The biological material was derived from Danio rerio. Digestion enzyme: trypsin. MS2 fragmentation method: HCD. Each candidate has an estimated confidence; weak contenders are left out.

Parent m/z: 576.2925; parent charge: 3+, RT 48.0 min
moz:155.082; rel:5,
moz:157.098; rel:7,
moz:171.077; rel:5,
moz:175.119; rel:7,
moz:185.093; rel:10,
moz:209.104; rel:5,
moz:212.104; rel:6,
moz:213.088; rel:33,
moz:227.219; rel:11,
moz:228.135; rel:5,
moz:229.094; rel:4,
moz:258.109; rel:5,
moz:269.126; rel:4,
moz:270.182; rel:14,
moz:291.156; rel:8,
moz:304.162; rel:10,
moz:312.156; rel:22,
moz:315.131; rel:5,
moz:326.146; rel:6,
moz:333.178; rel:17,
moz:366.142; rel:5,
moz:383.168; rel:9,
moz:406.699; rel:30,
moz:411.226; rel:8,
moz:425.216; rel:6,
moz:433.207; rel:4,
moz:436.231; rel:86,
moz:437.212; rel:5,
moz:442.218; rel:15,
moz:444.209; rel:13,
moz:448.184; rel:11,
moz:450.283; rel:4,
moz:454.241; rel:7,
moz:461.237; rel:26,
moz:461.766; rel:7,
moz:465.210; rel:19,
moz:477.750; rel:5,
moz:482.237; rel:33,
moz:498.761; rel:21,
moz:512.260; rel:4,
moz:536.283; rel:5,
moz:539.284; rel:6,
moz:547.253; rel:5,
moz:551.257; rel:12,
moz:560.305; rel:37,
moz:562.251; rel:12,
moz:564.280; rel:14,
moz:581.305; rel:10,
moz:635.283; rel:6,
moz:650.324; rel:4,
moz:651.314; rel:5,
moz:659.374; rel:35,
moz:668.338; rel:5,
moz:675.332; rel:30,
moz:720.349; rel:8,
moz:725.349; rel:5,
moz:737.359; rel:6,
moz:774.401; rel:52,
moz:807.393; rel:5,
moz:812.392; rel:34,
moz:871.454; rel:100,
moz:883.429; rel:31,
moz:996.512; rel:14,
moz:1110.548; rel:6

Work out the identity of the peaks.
[(155.08, "b2"), (185.09, "PD-CO internal"), (212.10, "PN internal"), (213.09, "PD internal"), (228.14, "VQ internal"), (229.09, "NN internal"), (269.13, "b3"), (312.16, "PDV internal"), (315.13, "QGE internal"), (326.15, "PNN internal"), (333.18, "y3"), (366.14, "b4-NH3"), (383.17, "b4"), (411.23, "PDVV internal"), (425.22, "PNNV internal"), (436.23, "y8 2+"), (444.21, "y4-NH3"), (454.24, "a5"), (461.24, "y4"), (465.21, "b5-NH3"), (477.75, "y9-H2O 2+"), (482.24, "b5"), (539.28, "PDVVQ internal"), (560.31, "y5"), (564.28, "b6-NH3"), (581.31, "b6"), (650.32, "b7-H2O"), (651.31, "b7-NH3"), (659.37, "y6"), (668.34, "b7"), (737.36, "b8-H2O"), (774.40, "y7"), (871.45, "y8")]

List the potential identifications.
GPNNVVSSTPDVVQGEK 99%

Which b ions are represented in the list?
b2, b3, b4, b5, b6 and b7.

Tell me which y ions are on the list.
y3, y4, y5, y6, y7 and y8.

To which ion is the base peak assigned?
The ion at m/z 871.454 is y8, corresponding to the last 8 residues (PDVVQGEK), charge 1+.